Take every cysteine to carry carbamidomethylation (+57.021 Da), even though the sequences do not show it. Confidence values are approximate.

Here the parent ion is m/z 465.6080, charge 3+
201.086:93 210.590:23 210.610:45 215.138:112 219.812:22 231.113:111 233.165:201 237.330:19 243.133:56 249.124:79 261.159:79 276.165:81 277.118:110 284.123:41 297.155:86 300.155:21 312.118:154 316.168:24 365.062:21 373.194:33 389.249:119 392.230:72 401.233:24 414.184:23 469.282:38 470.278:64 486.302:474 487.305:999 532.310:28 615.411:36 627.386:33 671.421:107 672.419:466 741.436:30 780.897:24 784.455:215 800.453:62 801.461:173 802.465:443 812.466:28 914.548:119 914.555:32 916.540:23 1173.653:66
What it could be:
#1 AVEALVANPNIKR (0.90)
Share of listed intensity explained: 2% | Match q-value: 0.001
Fragment ions: 627.386 -> y5; 741.436 -> y6 +N; 812.466 -> y7 +A; 300.155 -> b3 +AVE

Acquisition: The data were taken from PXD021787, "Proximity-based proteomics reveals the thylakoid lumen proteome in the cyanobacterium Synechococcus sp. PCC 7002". The study's record names Synechococcus sp. and Picosynechococcus sp. PCC 7002. Conditions of this sample: strain: PCC 7002; material: cells; medium: A+ medium, 37 °C, continuous light; treatment: biotin-phenol 2.5 mM 30 min then H2O2 10 mM 1 min (APEX2 labelling); extract: streptavidin enrichment of biotinylated proteins, on-bead trypsin digest. Digestion enzyme: trypsin. Run on Q Exactive HF-X. Processing: isotope clusters collapsed and converted to charge 1; other peaks left as measured.